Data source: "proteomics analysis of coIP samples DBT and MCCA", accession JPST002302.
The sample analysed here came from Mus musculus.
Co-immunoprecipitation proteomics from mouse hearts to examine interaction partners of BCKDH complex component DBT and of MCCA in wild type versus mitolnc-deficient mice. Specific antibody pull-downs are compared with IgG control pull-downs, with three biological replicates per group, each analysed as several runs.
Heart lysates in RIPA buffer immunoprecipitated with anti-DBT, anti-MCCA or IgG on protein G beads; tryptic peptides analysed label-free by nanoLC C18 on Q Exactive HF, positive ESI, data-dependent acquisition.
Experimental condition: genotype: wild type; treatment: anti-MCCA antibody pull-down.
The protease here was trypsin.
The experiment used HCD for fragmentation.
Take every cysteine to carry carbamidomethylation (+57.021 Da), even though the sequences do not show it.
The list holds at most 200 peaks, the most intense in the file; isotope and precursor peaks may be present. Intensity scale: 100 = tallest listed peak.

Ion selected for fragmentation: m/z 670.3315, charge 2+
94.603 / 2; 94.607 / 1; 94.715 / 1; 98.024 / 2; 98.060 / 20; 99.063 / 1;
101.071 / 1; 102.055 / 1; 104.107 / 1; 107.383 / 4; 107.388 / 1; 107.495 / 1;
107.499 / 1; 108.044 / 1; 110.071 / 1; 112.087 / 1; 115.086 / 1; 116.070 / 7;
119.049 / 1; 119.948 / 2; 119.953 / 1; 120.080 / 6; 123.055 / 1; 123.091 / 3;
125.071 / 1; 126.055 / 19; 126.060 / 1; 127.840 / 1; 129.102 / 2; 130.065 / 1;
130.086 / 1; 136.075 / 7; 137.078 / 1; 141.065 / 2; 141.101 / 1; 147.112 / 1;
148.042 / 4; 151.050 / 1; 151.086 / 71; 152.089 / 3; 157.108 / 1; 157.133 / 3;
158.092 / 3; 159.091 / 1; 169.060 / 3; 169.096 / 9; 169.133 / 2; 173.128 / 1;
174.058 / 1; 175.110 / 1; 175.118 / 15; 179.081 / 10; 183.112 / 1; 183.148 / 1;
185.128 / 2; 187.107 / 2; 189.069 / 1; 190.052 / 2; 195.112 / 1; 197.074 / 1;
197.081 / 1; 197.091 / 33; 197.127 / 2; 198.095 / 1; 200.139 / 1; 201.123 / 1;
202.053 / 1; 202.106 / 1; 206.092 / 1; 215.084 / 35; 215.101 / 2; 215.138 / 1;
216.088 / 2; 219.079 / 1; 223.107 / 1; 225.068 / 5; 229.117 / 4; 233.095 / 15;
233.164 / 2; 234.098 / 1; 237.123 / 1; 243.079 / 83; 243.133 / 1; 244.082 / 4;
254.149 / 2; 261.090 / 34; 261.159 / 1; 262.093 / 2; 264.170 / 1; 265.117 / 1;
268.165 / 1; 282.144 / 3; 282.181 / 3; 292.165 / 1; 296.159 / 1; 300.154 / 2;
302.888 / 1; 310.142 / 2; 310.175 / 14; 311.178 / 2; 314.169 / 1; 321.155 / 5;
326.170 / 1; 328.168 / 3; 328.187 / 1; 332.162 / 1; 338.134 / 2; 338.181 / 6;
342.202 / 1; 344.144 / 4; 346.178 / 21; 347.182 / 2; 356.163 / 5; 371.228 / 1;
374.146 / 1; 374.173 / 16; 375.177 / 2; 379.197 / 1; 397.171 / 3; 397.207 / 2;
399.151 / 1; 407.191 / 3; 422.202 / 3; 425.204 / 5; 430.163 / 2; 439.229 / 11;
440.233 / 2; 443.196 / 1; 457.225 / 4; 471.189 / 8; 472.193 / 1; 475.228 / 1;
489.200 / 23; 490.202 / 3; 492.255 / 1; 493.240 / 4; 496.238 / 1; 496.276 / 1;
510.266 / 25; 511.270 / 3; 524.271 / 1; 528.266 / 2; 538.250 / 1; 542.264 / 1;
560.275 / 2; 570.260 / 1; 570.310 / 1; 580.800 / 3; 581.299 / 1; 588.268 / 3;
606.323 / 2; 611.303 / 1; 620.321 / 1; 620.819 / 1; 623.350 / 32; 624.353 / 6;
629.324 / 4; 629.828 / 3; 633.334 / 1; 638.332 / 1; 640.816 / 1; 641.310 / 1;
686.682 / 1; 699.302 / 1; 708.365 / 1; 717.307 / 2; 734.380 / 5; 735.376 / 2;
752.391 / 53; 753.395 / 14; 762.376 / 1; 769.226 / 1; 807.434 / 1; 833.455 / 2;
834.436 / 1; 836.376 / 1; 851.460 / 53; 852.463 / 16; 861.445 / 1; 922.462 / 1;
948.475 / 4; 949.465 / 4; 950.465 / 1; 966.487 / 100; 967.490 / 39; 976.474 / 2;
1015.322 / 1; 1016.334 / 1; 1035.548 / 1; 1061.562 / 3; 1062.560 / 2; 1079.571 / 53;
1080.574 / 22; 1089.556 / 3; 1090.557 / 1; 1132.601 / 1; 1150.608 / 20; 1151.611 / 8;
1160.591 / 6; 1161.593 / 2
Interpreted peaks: y1+ (175.118), y2+ (338.181), y3+ (439.229), y4+ (510.266), y5+ (623.350), y6+ (752.391), y7+ (851.460), y8+ (966.487), y9+ (1079.571), y10+ (1150.608), b1+ (190.052), b2+ (261.090), b3+ (374.173), b4+ (489.200), b5+ (588.268), b6+ (717.307), y1-H2O+ (157.108), y1-NH3+ (158.092), y2-NH3+ (321.155), y3-NH3+ (422.202), y4-H2O+ (492.255), y4-NH3+ (493.240), y5-NH3+ (606.323), y6-H2O+ (734.380), y7-H2O+ (833.455), y7-NH3+ (834.436), y8-H2O+ (948.475), y8-NH3+ (949.465), y9-H2O+ (1061.562), y10-H2O+ (1132.601), b2-CH4SO+ (197.091), b2-H2O+ (243.079), b3-CH4SO+ (310.175), b3-H2O+ (356.163), b4-CH4SO+ (425.204), b4-H2O+ (471.189), b5-CH4SO+ (524.271), b5-H2O+ (570.260), b6-H2O+ (699.302), a2+ (233.095), a3+ (346.178), a5+ (560.275), parent-CH4SO++ (638.332), int AL-CO (157.133), int AL (185.128), int DV-CO (187.107), int LD-CO (201.123), int DV (215.101), int EI-CO (215.138), int LD (229.117), int TY-CO (237.123), int EI (243.133), int TY (265.117), int EIA-H2O (296.159), int ALD (300.154), int EIA (314.169), int LDV (328.187), int VEI (342.202), int DVE (344.144), int LDVE (457.225), immonium E (102.055), immonium R-NH3 (112.087), immonium Y (136.075), immonium Y isotope (137.078), b2-CH4SO+ isotope (198.095), a2+ isotope (234.098), b2-H2O+ isotope (244.082), b2+ isotope (262.093), b3-CH4SO+ isotope (311.178), a3+ isotope (347.182), b3+ isotope (375.177), y3+ isotope (440.233), b4-H2O+ isotope (472.193), b4+ isotope (490.202), y4+ isotope (511.270), y5+ isotope (624.353), y6+ isotope (753.395), y7+ isotope (852.463), y8-NH3+ isotope (950.465), y8+ isotope (967.490), y9-H2O+ isotope (1062.560), y9+ isotope (1080.574), y10+ isotope (1151.611)
Match: [Acetyl]-M[Oxidation]ALDVEIATYR (confidence 90%)
Modified residues: acetylation on the N-terminus and oxidation on M1
Elemental formula: C58H94N14O20S
Theoretical neutral mass: 1338.6490 Da
Bond coverage: 10 of 10
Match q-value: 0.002
Residues whose order the peaks leave open: none